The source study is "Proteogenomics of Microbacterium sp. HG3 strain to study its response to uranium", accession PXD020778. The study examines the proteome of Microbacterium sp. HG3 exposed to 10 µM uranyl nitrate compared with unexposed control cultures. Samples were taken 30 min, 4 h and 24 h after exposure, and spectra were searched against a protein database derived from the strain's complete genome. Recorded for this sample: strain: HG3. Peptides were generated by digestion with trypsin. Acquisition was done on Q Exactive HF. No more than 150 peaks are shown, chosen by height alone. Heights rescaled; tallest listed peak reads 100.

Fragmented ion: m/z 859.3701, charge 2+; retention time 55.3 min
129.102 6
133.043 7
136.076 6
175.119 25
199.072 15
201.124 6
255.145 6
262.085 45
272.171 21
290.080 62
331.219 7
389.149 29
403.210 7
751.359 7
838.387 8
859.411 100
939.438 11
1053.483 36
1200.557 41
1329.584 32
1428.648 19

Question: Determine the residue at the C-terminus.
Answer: Arginine, i.e. R.

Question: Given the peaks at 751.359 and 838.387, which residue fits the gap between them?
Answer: The gap equals 87.028 and corresponds to serine (S), which has a residue mass of 87.032.

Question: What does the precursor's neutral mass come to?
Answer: Applying (m/z − 1.00728) × 2 yields 1716.726 Da.

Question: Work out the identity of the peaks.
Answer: 175.119 -> y1 +R; 272.171 -> y2 +P; 403.210 -> y3 +M; 751.359 -> y6 +ANY; 838.387 -> y7 +S; 939.438 -> y8 +T; 1053.483 -> y9 +N; 1200.557 -> y10 +F; 1329.584 -> y11 +E; 1428.648 -> y12 +V; 290.080 -> b2 +C[Carbamidomethyl]E; 389.149 -> b3 +V; 255.145 -> y2-NH3; 133.043 -> a1; 262.085 -> a2; 136.076 -> imm Y

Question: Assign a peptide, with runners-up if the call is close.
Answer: C[Carbamidomethyl]EVEFNTSANYMPR [very high, 99%]

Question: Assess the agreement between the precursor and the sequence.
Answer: That is an error of +1.2 ppm, since the calculated m/z is 859.3691.

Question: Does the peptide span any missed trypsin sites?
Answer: None were missed.

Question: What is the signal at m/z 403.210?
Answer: The peak at m/z 403.210 is the ion y3, which here means the last 3 residues (MPR), charge 1+.